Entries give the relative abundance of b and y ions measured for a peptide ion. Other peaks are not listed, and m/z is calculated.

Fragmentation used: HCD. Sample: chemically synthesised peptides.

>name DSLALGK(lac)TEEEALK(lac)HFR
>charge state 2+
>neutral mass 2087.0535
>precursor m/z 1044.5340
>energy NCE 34
m/z|I|assignment
1331.659|100|y(10)
1588.797|89|y(12)
316.150|65|b(3)
387.187|61|b(4)
175.119|59|y(1)
1230.611|36|y(9)
1101.569|31|y(8)
459.246|28|y(3)
1701.881|27|y(13)
843.484|26|y(6)
1531.775|24|y(11)
322.187|22|y(2)
203.066|21|b(2)
972.526|19|y(7)
659.362|19|y(4)
772.446|14|y(5)
1772.918|14|y(14)
END

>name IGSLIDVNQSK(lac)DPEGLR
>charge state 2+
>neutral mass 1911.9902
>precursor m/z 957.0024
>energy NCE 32
m/z|I|assignment
571.320|100|y(5)
1215.596|45|y(10)
258.145|33|b(3)
1429.692|28|y(12)
973.495|24|y(8)
371.229|22|b(4)
175.119|19|y(1)
686.347|15|y(6)
345.224|12|y(3)
1314.665|12|y(11)
1101.553|11|y(9)
1542.776|11|y(13)
886.463|10|y(7)
171.113|7|b(2)
599.340|6|b(6)
484.313|5|b(5)
940.510|3|b(9)
288.203|2|y(2)
698.408|2|b(7)
812.451|1|b(8)
1227.658|1|b(11)
614.333|1|b(11)++
828.434|1|y(14)++
487.251|1|y(8)++
474.267|1|y(4)
657.836|1|y(11)++
1742.892|1|y(15)
1342.685|1|b(12)
551.280|1|y(9)++
813.404|1|b(15)++
1655.860|1|y(14)
END

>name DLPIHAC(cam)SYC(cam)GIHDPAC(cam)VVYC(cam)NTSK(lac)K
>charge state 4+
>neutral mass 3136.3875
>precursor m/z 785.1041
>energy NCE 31
m/z|I|assignment
326.171|100|b(3)
147.113|43|y(1)
970.433|36|y(24)+++
649.352|24|y(5)
439.255|16|b(4)
535.309|14|y(4)
347.229|11|y(2)
932.440|11|y(15)++
434.261|10|y(3)
500.239|9|y(12)+++
1040.966|8|y(17)++
229.118|8|b(2)
647.351|6|b(6)
1274.529|6|b(11)
894.414|4|b(8)
1071.514|4|y(8)
904.398|4|b(16)++
576.314|4|b(5)
820.353|2|b(14)++
325.179|2|y(5)++
1170.582|2|y(9)
END